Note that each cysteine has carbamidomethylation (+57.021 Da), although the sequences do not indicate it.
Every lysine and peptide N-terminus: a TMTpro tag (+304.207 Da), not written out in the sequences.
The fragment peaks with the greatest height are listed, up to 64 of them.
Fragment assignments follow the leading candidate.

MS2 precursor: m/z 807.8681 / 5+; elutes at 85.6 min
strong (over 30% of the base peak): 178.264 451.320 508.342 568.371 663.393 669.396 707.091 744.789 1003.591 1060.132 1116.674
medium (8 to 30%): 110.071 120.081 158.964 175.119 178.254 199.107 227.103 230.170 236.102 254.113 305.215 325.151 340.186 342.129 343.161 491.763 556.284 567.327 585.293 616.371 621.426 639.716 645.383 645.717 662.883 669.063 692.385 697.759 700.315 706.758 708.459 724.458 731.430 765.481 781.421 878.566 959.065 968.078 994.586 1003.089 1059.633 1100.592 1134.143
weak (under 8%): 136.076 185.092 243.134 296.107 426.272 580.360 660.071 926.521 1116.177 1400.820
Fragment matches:
| m/z | ion |
|---|---|
| 451.320 | y1 |
| 508.342 | y2 |
| 621.426 | y3 |
| 708.459 | y4 |
| 765.481 | y5 |
| 878.566 | y6 |
| 724.458 | b4^2 |
| 968.078 | b9^2 |
| 645.717 | b9^3 |
| 1003.591 | b10^2 |
| 669.396 | b10^3 |
| 1060.132 | b11^2 |
| 707.091 | b11^3 |
| 1116.674 | b12^2 |
| 744.789 | b12^3 |
| 959.065 | b9-18^2 |
| 994.586 | b10-18^2 |
| 185.092 | PS internal |
| 199.107 | PE-28 internal |
| 227.103 | PE internal |
| 243.134 | LE internal |
| 340.186 | PEL internal |
| 342.129 | EDP internal |
| 343.161 | PSSA internal |
| 136.076 | Y immonium |
| 305.215 | cleaved tag |
Top candidate: KKYDLESASAILPSSALEDPELGSLGK
Confidence: 90%
Molecular formula: C156[13C]28H304N34[15N]8O56
Theoretical neutral mass: 4034.2934 Da
Cleavages seen: 11 of 26
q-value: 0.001
Species: Mus musculus
Residues the ladder does not order: K1-D4, L5-S9, P13-E21

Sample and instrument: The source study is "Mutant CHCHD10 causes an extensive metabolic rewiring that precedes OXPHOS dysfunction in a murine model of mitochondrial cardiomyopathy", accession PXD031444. Sample source (organism): Mus musculus. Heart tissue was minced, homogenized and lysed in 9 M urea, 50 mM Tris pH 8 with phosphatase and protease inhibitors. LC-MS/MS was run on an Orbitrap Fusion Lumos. Recorded for this sample: material: heart. Protease used: trypsin. Instrument = Orbitrap Fusion Lumos; fragmentation = HCD.